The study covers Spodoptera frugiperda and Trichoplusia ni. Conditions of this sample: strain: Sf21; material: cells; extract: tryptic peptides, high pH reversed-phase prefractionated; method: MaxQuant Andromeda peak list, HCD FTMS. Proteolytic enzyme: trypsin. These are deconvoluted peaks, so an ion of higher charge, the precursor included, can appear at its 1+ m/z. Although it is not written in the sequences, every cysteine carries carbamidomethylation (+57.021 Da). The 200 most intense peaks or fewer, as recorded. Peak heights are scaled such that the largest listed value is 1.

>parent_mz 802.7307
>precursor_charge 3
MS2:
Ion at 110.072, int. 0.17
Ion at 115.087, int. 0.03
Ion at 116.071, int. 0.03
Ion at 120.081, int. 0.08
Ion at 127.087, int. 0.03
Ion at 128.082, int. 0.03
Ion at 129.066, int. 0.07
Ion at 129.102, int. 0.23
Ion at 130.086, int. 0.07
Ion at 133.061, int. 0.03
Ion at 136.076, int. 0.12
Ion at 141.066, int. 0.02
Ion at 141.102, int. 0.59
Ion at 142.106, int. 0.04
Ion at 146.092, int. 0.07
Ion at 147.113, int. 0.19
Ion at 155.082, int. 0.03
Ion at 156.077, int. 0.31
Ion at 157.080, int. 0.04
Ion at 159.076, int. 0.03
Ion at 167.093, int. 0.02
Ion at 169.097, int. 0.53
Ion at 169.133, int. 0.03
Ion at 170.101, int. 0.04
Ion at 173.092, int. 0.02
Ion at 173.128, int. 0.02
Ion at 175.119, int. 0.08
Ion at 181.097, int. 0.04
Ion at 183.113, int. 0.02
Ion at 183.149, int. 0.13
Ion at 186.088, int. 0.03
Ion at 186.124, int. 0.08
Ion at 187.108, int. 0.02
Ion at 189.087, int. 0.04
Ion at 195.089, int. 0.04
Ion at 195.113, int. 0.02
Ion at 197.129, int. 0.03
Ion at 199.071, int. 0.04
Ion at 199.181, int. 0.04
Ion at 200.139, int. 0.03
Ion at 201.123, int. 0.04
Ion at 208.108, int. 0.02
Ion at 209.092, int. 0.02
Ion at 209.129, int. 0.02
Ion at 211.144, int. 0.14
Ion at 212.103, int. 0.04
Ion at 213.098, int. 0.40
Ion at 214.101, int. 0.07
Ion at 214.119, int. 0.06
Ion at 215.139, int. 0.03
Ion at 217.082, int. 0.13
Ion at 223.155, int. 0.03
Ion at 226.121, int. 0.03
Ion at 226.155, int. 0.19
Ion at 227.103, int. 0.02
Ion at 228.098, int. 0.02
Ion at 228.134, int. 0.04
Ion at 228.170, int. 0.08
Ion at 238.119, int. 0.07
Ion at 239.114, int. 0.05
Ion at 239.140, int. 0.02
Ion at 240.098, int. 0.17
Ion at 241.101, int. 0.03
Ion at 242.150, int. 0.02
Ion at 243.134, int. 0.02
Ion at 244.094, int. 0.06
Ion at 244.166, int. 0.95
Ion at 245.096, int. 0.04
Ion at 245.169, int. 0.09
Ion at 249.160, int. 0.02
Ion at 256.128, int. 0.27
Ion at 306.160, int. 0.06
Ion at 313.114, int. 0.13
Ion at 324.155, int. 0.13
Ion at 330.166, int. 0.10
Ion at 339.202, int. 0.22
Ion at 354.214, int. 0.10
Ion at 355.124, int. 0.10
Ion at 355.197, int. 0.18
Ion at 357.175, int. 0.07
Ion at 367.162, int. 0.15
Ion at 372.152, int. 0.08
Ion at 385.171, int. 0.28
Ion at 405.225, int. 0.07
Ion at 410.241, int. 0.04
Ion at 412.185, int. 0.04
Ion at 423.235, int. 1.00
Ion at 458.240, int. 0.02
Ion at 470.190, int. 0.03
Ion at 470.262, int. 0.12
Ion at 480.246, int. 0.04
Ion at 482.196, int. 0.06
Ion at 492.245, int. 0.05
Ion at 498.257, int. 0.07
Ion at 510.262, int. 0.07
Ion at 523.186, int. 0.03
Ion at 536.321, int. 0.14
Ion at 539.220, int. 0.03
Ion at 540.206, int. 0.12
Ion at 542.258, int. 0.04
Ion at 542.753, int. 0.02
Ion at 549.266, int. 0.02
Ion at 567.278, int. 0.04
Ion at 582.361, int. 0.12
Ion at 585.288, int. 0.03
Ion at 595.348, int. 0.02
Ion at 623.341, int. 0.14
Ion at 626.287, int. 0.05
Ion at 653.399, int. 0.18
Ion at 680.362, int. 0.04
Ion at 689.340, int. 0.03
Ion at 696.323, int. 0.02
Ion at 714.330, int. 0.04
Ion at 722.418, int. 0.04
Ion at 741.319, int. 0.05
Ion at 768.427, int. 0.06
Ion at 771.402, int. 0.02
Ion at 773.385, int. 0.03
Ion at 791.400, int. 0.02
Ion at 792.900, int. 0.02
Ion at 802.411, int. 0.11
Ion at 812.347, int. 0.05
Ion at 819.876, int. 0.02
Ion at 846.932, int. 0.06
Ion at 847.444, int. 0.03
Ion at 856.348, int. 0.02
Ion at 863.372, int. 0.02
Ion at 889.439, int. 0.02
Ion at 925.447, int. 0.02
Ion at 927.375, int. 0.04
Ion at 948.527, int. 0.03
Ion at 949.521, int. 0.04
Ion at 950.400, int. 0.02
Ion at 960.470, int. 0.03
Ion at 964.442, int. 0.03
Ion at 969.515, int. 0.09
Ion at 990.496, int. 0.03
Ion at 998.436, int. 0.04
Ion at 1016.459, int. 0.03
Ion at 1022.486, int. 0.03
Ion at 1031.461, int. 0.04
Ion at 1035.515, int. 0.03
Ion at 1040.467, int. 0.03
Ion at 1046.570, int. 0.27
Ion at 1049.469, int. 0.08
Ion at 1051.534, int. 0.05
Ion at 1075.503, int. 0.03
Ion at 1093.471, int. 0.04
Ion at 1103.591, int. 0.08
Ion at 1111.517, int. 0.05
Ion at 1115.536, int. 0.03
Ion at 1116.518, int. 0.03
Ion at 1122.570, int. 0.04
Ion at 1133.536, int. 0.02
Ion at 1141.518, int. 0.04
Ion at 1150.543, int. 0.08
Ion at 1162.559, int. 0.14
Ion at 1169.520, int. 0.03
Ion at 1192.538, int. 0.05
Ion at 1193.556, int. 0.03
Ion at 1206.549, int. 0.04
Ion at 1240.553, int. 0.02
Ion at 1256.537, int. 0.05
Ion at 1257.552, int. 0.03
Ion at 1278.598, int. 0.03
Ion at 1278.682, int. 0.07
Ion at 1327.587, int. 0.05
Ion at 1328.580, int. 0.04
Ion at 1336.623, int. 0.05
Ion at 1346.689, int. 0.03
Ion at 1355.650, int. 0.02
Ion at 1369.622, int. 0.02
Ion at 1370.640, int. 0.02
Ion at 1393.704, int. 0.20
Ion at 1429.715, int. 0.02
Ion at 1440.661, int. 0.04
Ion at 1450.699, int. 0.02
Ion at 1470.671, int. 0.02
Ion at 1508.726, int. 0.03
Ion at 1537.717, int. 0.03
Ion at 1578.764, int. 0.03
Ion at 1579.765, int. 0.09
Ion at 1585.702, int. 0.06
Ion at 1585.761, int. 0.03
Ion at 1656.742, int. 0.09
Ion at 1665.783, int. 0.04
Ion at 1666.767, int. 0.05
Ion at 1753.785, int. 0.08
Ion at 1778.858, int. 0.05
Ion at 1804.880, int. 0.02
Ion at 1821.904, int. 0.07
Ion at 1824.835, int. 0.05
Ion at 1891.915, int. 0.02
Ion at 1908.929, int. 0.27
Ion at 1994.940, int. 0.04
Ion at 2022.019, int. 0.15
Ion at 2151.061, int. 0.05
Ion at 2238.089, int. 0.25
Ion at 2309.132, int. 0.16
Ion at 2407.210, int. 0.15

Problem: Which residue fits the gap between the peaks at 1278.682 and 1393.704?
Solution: The match is aspartate (D): gap 115.022, residue mass 115.027.

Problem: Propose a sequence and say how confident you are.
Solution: PASELSELADDRAPADDAPLQPK
Confidence: confident, 99%
Not ruled out: none

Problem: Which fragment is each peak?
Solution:
| m/z | ion |
|---|---|
| 129.102 | y1-H2O |
| 130.086 | y1-NH3 |
| 141.066 | internal-AS-H2O |
| 141.102 | a2 |
| 142.106 | a2 M+1 |
| 147.113 | y1 |
| 159.076 | internal-AS |
| 169.097 | b2 |
| 170.101 | b2 M+1 |
| 173.128 | internal-LS-CO |
| 183.113 | internal-LS-H2O |
| 183.149 | internal-PL-CO |
| 189.087 | internal-SE-CO |
| 199.071 | internal-SE-H2O |
| 201.123 | internal-LS |
| 211.144 | internal-PL |
| 215.139 | internal-EL-CO |
| 217.082 | internal-SE |
| 226.155 | y2-H2O |
| 228.134 | a3 |
| 238.119 | b3-H2O |
| 242.150 | internal-LQ |
| 243.134 | internal-EL |
| 244.166 | y2 |
| 245.169 | y2 M+1 |
| 256.128 | b3 |
| 330.166 | internal-SEL |
| 339.202 | internal-PLQ |
| 354.214 | y3-H2O |
| 355.197 | y3-NH3 |
| 357.175 | a4 |
| 367.162 | b4-H2O |
| 385.171 | b4 |
| 410.241 | internal-APLQ |
| 470.190 | internal-PADDA |
| 470.262 | a5 |
| 480.246 | b5-H2O |
| 498.257 | b5 |
| 567.278 | b6-H2O |
| 582.361 | y5 |
| 585.288 | b6 |
| 653.399 | y6 |
| 696.323 | b7-H2O |
| 714.330 | b7 |
| 768.427 | y7 |
| 819.876 | b16++ |
| 846.932 | y16++ |
| 1051.534 | y10 |
| 1122.570 | y11 |
| 1278.682 | y12 |
| 1355.650 | b13 |
| 1393.704 | y13 |
| 1508.726 | y14 |
| 1579.765 | y15 |
| 1753.785 | b17 |
| 1804.880 | y17-NH3 |
| 1821.904 | y17 |
| 1824.835 | b18 |
| 1891.915 | y18-NH3 |
| 1908.929 | y18 |
| 2022.019 | y19 |
| 2151.061 | y20 |
| 2238.089 | y21 |
| 2309.132 | y22 |

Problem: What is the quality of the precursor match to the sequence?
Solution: With a calculated m/z of 802.7310, the error comes to -0.3 ppm.

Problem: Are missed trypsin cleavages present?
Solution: Yes: after R12 (1 in all).

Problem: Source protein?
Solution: N-alpha-acetyltransferase 15, NatA auxiliary subunit (LOC118271157, A0A9R0DSH6, Spodoptera frugiperda), residues 841 to 863.